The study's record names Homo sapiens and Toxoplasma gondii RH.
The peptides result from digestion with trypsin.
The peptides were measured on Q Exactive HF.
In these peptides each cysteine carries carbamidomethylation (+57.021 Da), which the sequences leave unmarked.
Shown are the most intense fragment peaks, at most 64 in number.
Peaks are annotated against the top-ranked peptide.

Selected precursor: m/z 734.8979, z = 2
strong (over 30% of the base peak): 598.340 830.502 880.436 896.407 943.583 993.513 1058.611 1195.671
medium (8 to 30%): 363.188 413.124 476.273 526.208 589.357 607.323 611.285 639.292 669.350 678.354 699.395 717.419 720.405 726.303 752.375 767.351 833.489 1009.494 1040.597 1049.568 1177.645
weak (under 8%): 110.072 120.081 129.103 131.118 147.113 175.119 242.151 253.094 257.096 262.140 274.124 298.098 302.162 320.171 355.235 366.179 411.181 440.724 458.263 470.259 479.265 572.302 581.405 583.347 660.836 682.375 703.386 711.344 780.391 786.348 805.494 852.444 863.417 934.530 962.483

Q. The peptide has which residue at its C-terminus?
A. K = lysine.

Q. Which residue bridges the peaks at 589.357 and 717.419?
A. gap=128.062; residue=glutamine (Q); residue mass=128.059

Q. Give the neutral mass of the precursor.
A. 1467.781 Da, i.e. (m/z − 1.00728) × 2.

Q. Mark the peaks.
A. {"147.113": "y1+ +K", "262.140": "y2+ +D", "363.188": "y3+ +T", "476.273": "y4+ +L", "589.357": "y5+ +L", "717.419": "y6+ +Q", "830.502": "y7+ +L", "943.583": "y8+ +I", "1058.611": "y9+ +D", "1195.671": "y10+ +H", "598.340": "y10++", "678.354": "y11++ +C", "274.124": "b2+ +IC", "411.181": "b3+ +H", "526.208": "b4+ +D", "639.292": "b5+ +I", "752.375": "b6+ +L", "880.436": "b7+ +Q", "440.724": "b7++", "993.513": "b8+ +L", "129.103": "y1-H2O+", "458.263": "y4-H2O+", "1040.597": "y9-H2O+", "669.350": "y11-H2O++", "863.417": "b7-NH3+", "852.444": "a7+", "242.151": "internal LQ", "253.094": "internal HD", "298.098": "internal CH", "355.235": "internal ILQ", "366.179": "internal HDI", "413.124": "internal CHD", "470.259": "internal DILQ", "479.265": "internal HDIL", "110.072": "immonium H"}

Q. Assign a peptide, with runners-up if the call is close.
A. ICHDILQLLTDK
Posterior probability: 0.99

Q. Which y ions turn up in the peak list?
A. y1, y2, y3, y4, y5, y6, y7, y8, y9, y10 and y11.